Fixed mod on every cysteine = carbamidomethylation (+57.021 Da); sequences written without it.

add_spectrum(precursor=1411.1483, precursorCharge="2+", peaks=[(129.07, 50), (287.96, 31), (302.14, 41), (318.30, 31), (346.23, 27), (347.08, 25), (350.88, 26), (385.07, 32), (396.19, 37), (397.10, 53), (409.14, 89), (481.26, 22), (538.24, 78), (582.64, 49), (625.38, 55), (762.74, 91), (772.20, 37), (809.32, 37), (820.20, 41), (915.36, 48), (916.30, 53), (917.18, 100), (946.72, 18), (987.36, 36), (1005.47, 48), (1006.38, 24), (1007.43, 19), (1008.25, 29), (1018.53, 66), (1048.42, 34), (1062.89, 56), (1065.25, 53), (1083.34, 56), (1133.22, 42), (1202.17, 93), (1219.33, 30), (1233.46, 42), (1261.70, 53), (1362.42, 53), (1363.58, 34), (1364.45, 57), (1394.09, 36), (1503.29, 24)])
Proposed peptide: ATQQPVETSEESTATQQPVETSEESK
Confidence: 60%
Peak assignments: 129.07 [y1-H2O+] | 346.23 [y3-NH3+] | 625.38 [b6+] | 809.32 [y7+] | 1005.47 [y9+] | 1006.38 [y9+ M+1] | 1261.70 [y11+] | 1362.42 [y12+] | 1363.58 [y12+ M+1]

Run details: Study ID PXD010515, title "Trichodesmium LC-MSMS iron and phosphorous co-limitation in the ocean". Organism(s): Trichodesmium erythraeum IMS101. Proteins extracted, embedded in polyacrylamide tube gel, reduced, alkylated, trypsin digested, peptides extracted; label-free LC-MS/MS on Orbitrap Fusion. Sample conditions: strain: IMS101. Digestion enzyme: trypsin. What were the spectra measured on? Orbitrap Fusion. The fragment scans are low resolution (about ±0.5 m/z).